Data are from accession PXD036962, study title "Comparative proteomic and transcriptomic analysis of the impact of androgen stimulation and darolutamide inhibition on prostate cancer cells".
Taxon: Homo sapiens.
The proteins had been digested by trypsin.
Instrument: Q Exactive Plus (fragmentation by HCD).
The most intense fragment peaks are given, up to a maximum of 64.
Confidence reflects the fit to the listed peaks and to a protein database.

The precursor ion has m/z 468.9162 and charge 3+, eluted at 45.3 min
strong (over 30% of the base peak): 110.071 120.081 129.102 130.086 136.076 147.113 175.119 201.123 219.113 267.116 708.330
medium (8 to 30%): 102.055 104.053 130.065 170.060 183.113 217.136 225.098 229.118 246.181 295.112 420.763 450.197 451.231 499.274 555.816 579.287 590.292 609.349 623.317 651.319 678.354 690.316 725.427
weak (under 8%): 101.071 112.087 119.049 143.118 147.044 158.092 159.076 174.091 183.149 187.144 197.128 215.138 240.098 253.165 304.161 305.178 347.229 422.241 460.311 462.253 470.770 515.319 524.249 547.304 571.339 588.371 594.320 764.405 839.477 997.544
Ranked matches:
1. YMLGTNHQLTVK, probability 99%
Mods: none
Chemical formula: C62H101N17O18S
Calculated mass: 1403.7231 Da
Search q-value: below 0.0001
Protein match: Protein DOP1B (DOP1B, Q9Y3R5)
Residues: 218-229
Order taken from the database: Y1-M2
Marked peaks: 101.071 (imm. Q); 104.053 (imm. M); 110.071 (imm. H); 129.102 (y1-18); 130.086 (y1-17); 136.076 (imm. Y); 147.113 (y1); 246.181 (y2); 267.116 (a2); 295.112 (b2); 347.229 (y3); 460.311 (y4); 462.253 (y8-17^2); 470.770 (y8^2); 499.274 (y9^2); 547.304 (y10-17^2); 555.816 (y10^2); 571.339 (y5-17); 588.371 (y5); 725.427 (y6); 839.477 (y7); 997.544 (y9)